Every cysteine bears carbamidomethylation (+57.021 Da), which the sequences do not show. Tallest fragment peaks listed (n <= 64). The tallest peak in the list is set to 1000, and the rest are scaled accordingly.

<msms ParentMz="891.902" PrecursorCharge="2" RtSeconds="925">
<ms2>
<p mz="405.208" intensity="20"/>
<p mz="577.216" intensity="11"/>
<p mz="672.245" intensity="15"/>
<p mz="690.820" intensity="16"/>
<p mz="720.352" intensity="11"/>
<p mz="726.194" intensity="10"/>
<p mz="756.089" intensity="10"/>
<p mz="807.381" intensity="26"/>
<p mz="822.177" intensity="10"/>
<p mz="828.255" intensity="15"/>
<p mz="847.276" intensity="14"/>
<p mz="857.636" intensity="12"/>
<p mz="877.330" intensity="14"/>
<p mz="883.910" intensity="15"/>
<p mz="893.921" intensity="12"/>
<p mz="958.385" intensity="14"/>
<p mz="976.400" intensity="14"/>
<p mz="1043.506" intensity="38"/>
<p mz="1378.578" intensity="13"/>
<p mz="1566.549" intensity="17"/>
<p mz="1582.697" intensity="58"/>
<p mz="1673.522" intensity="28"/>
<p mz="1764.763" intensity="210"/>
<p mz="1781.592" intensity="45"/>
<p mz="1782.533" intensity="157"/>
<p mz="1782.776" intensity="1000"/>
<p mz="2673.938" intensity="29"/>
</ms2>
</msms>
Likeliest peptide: EASDSSYHVSSEVSNGK
ID confidence: 0.90
Modified residues: none
Theoretical neutral mass: 1781.7704 Da
Intensity explained: 67%
Cleavages seen: 8 of 16
From protein: Extracellular matrix protein 1 isoform X1 (ecm1b, A0A6P6R2S9)
Neutral mass: 1781.789 Da
Peak assignments: {"y(4)": 405.208, "b(6)": 577.216, "y(13)²⁺": 690.820, "y(7)": 720.352, "y(8)": 807.381, "b(8)": 877.330, "b(9)-H2O": 958.385, "b(9)": 976.400, "y(10)": 1043.506, "b(13)": 1378.578, "y(15)": 1582.697, "p": 1782.776}

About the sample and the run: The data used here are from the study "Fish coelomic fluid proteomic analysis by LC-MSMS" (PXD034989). Proteins were proteolysed with trypsin. The instrument used was timsTOF Pro.